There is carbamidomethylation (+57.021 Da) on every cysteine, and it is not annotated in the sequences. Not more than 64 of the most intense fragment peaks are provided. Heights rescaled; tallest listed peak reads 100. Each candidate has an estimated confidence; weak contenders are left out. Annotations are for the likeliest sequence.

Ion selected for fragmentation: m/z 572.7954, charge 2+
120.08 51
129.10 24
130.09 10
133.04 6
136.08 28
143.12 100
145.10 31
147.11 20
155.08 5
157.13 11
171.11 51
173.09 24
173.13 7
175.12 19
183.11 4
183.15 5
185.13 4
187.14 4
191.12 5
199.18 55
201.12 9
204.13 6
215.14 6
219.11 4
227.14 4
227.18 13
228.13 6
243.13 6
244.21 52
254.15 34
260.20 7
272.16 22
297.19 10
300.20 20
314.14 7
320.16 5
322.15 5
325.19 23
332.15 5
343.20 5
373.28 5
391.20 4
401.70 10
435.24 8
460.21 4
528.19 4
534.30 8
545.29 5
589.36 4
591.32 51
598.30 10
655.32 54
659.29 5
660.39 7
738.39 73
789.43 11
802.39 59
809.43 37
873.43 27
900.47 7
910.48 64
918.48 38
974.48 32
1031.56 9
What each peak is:
175.12: y1 +R
322.15: y2 +M(ox)
435.24: y3 +I
598.30: y4 +Y
655.32: y5 +G
802.39: y6 +F
401.70: y6^2
873.43: y7 +A
974.48: y8 +T
171.11: b2 +AV
272.16: b3 +T
343.20: b4 +A
534.30: y4-CH4SO
591.32: y5-CH4SO
738.39: y6-CH4SO
809.43: y7-CH4SO
910.48: y8-CH4SO
254.15: b3-H2O
325.19: b4-H2O
143.12: a2
145.10: int(TA-CO)
155.08: int(TA-H2O)
173.09: int(TA)
173.13: int(VT-CO)
183.11: int(VT-H2O)
191.12: int(AF-CO)
201.12: int(VT)
219.11: int(AF)
320.16: int(TAF)
120.08: imm(F)
136.08: imm(Y)
Assignment: AVTAFGYIM(ox)R
Chance of being right: 99%
Modified residues: oxidation on M9; Elemental formula: C52H81N13O14S; Precursor mass error: +1.4 ppm; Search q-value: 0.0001; Protein's organism: Entamoeba histolytica; Neutral mass: 1143.576 Da; Order not shown by the fragments: A1-V2

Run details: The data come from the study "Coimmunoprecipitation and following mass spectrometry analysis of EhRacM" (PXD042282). The biological source of the sample is Entamoeba histolytica HM-1:IMSS. The sample: strain: HM-1:IMSS; material: trophozoites; genotype: empty vector (pEhEx-HA mock); treatment: DSP crosslinking; medium: BIS medium; extract: anti-HA co-immunoprecipitation eluate. Enzyme: trypsin. The data come from Orbitrap Fusion Lumos.